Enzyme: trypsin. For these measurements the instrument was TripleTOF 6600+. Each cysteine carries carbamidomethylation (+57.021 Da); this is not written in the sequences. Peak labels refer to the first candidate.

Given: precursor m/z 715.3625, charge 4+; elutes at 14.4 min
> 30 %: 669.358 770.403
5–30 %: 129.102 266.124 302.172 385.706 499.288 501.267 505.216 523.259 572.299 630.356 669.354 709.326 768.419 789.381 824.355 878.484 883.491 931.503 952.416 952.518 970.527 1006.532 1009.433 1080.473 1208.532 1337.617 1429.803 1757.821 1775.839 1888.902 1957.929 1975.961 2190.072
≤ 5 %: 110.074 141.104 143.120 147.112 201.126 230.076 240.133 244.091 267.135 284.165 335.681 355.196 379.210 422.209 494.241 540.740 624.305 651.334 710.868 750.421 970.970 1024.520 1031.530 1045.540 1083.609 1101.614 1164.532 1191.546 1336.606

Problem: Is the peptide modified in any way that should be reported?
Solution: Modifications to report: none.

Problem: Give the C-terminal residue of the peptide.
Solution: The residue is lysine (K).

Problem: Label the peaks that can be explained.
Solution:
147.112: y1
501.267: y4
572.299: y5
669.358: y6
770.403: y7
385.706: y7(2+)
883.491: y8
970.527: y9
1083.609: y10
266.124: b2
379.210: b3
494.241: b4
709.326: b6
824.355: b7
952.416: b8
1009.433: b9
505.216: b9(2+)
1080.473: b10
540.740: b10(2+)
1208.532: b11
1336.606: b12
789.381: b15(2+)
1775.839: b17
1888.902: b18
1975.961: b19
2190.072: b21
129.102: y1-18
952.518: y9-18
1757.821: b17-18
1957.929: b19-18
710.868: prec-18(4+)
201.126: int IS
230.076: int ND
302.172: int TIS
110.074: Imm-H

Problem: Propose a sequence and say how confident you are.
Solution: HQLDTNDQGAQKPSGPTISLTPAPQEK
Estimated confidence: firm

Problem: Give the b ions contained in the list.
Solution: b2, b3, b4, b6, b7, b8, b9, b10, b11, b12, b15, b17, b18, b19 and b21.

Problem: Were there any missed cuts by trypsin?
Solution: There are none.

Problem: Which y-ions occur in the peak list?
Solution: y1, y4, y5, y6, y7, y8, y9 and y10.